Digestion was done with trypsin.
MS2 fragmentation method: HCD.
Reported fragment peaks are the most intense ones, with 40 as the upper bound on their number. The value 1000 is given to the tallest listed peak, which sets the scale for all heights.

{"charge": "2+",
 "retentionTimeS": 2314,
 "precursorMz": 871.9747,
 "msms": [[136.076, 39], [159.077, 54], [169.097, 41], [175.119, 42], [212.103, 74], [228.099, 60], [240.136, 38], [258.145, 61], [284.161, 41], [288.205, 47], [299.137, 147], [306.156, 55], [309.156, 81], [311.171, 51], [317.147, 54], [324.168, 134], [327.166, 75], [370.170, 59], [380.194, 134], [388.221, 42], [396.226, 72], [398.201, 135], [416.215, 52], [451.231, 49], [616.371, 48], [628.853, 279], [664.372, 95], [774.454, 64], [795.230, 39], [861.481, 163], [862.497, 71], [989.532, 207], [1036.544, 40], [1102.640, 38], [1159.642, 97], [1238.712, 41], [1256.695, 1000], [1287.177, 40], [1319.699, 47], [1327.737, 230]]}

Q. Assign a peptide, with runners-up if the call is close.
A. ASASVAPGLQSSASAAVIR, high

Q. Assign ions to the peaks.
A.
159.077 → b2
169.097 → AP internal
175.119 → y1
212.103 → b3-H2O
240.136 → ASV-H2O internal
258.145 → ASV internal
288.205 → y2
299.137 → b4-H2O
317.147 → b4
388.221 → a5
396.226 → PGLQ internal
398.201 → b5-H2O
416.215 → b5
616.371 → y6
628.853 → y13^2+
664.372 → y14^2+
774.454 → y8
861.481 → y9
989.532 → y10
1102.640 → y11
1159.642 → y12
1256.695 → y13
1327.737 → y14

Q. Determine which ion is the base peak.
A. m/z 1256.695, ion y13, the last 13 residues (PGLQSSASAAVIR), charge 1+.

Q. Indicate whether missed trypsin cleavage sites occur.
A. No missed sites.